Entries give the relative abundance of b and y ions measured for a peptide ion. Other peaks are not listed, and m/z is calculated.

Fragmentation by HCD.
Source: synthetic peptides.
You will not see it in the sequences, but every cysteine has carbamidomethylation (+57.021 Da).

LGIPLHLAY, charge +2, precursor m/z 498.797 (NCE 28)
171.113 91 b2
182.081 108 y1
253.118 27 y2
284.197 98 b3
316.200 8 b6++
357.203 192 y6++
366.202 5 y3
372.742 13 b7++
381.250 9 b4
408.261 7 b8++
413.745 65 y7++
494.334 2 b5
503.261 103 y4
616.345 29 y5
631.393 50 b6
713.398 999 y6
744.477 22 b7
815.514 69 b8
826.482 56 y7
883.504 137 y8

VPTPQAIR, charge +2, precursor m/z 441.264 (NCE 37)
175.119 128 y1
197.128 115 b2
244.153 4 y4++
288.203 27 y2
292.679 390 y5++
298.176 17 b3
343.203 28 y6++
359.240 134 y3
391.730 14 y7++
487.299 173 y4
584.352 999 y5
685.399 206 y6
782.452 155 y7

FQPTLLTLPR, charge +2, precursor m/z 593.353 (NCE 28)
175.119 3 y1
272.172 27 y2
276.134 385 b2
356.739 2 y6++
373.187 2 b3
385.256 22 y3
407.263 3 y7++
455.790 500 y8++
474.235 3 b4
486.303 69 y4
519.819 4 y9++
587.319 4 b5
599.388 79 y5
700.403 4 b6
712.472 70 y6
801.451 1 b7
813.519 41 y7
910.572 999 y8
914.535 1 b8

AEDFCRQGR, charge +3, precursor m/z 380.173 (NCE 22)
175.119 23 y1
201.087 99 b2
232.140 38 y2
316.114 13 b3
338.669 24 y5++
412.203 161 y6++
469.717 999 y7++
534.238 338 y8++

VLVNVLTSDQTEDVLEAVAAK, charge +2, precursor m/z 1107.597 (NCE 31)
147.113 104 y1
213.160 689 b2
218.150 119 y2
289.187 430 y3
312.228 219 b3
388.255 192 y4
426.271 999 b4
459.293 280 y5
525.340 489 b5
588.335 209 y6
638.424 111 b6
701.419 240 y7
738.365 12 y14++
739.471 32 b7
800.488 126 y8
826.503 12 b8
845.431 15 y16++
915.515 110 y9
941.530 14 b9
1044.557 116 y10
1069.589 24 b10
1145.605 170 y11
1273.663 94 y12
1388.690 167 y13
1414.706 18 b13
1475.722 344 y14
1513.774 13 b14
1576.770 482 y15
1689.854 317 y16
1788.923 41 y17
1902.965 28 y18

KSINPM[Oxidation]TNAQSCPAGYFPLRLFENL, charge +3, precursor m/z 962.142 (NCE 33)
132.102 78 y1
216.134 31 b2
246.145 254 y2
329.218 112 b3
344.178 18 b6++
375.187 46 y3
394.702 15 b7++
443.261 300 b4
451.724 90 b8++
487.242 391 b9++
501.293 100 y8++
522.256 37 y4
540.314 31 b5
551.271 158 b10++
574.827 23 y9++
594.788 155 b11++
674.803 71 b12++
687.349 127 b6
723.329 30 b13++
758.848 40 b14++
768.914 130 y13++
787.359 63 b15++
788.397 92 b7
791.441 116 y6
848.929 28 y14++
868.890 34 b16++
892.445 24 y15++
902.440 144 b8
904.525 58 y7
956.475 38 y16++
973.477 207 b9
1001.578 999 y8
1101.536 153 b10
1125.543 41 b20++
1148.646 440 y9
1188.568 103 b11
1255.620 34 b22++
1311.710 107 y10
1348.598 97 b12
1368.731 244 y11
1439.768 59 y12
1536.821 105 y13

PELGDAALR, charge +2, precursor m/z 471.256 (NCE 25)
175.119 54 y1
227.103 991 b2
288.203 19 y2
301.666 4 y6++
340.187 238 b3
358.208 17 y7++
359.240 39 y3
397.208 23 b4
422.730 10 y8++
430.277 187 y4
512.235 79 b5
545.304 79 y5
583.272 9 b6
602.326 558 y6
654.309 13 b7
715.410 999 y7
767.393 6 b8
844.452 319 y8

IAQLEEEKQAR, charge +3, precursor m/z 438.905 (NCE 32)
175.119 263 y1
185.128 353 b2
246.156 238 y2
251.658 33 y4++
313.187 202 b3
316.180 53 y5++
374.215 380 y3
380.701 101 y6++
445.222 247 y7++
501.764 742 y8++
502.310 281 y4
535.280 14 b9++
565.794 211 y9++
570.798 21 b10++
601.312 999 y10++
631.352 448 y5
760.395 633 y6
889.437 851 y7
1002.521 685 y8